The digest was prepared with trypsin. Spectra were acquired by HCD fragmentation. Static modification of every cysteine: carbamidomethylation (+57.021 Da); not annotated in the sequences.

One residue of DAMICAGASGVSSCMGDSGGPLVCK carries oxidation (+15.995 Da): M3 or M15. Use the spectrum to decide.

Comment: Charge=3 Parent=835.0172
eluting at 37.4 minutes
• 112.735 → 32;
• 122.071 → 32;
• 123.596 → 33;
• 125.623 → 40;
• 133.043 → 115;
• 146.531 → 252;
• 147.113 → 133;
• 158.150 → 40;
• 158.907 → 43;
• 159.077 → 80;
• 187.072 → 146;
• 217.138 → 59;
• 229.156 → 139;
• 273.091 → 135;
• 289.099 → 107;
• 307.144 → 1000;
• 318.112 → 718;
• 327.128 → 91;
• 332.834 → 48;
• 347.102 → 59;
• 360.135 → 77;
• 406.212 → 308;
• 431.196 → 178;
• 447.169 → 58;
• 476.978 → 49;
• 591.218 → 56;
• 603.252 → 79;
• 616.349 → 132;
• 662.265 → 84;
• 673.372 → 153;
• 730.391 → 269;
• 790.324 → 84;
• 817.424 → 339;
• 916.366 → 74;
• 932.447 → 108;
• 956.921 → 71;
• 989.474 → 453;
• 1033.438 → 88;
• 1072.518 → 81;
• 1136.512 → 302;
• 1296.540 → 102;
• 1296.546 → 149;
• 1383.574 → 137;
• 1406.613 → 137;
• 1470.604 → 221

Site assignment: M15 (DAMICAGASGVSSCM(+15.99)GDSGGPLVCK). Placement on M15 fits b3 at 318.112, y11 at 1136.512 and y14 at 1470.604; placement on M3 does not.

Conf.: 99%
Marked peaks:
* 133.04 = imm. C(cam)
* 147.11 = y1
* 159.08 = a2
* 187.07 = b2
* 289.10 = internal-CAG
* 307.14 = y2
* 318.11 = b3
* 360.14 = internal-CAGA
* 406.21 = y3
* 431.20 = b4
* 616.35 = y5
* 662.27 = b6
* 673.37 = y6
* 730.39 = y7
* 790.32 = b8
* 817.42 = y8
* 916.37 = b10-H2O
* 932.45 = y9
* 956.92 = y20(2+)
* 989.47 = y10
* 1033.44 = b11
* 1136.51 = y11
* 1296.54 = y12
* 1383.57 = y13
* 1406.61 = y14-CH4SO
* 1470.60 = y14